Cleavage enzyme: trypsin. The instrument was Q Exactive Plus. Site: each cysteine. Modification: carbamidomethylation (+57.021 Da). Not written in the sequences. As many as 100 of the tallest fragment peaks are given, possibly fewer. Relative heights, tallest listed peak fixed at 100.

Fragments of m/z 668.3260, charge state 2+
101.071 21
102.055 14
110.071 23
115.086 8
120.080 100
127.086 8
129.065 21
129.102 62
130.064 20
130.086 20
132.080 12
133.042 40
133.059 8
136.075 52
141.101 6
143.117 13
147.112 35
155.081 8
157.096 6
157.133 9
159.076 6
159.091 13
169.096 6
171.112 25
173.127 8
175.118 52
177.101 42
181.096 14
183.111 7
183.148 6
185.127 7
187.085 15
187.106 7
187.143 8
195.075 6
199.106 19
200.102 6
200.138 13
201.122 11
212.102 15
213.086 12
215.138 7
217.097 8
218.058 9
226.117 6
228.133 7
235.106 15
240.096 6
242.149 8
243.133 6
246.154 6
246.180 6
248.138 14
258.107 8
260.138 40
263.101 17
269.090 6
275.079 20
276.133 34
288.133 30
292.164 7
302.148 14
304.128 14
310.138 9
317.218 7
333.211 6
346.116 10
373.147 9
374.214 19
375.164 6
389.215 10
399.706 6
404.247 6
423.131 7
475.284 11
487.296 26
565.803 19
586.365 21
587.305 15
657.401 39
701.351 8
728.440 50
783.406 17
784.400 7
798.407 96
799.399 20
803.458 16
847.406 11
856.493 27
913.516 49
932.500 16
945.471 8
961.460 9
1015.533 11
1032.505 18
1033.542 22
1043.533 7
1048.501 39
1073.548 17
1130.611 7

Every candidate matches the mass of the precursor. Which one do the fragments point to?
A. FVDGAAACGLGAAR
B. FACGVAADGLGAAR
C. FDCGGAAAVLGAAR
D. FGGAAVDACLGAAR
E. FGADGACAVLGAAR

Answer: C (FDCGGAAAVLGAAR).

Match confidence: 99%
Matched peaks: 175.12 -> y1+, 246.15 -> y2+, 374.21 -> y4+, 487.30 -> y5+, 586.37 -> y6+, 657.40 -> y7+, 728.44 -> y8+, 856.49 -> y10+, 913.52 -> y11+, 1073.55 -> y12+, 263.10 -> b2+, 423.13 -> b3+, 235.11 -> a2+, 200.10 -> int(GAA), 242.15 -> int(AAV), 275.08 -> int(CGG), 346.12 -> int(CGGA), 120.08 -> imm. F, 133.04 -> imm. C(cam)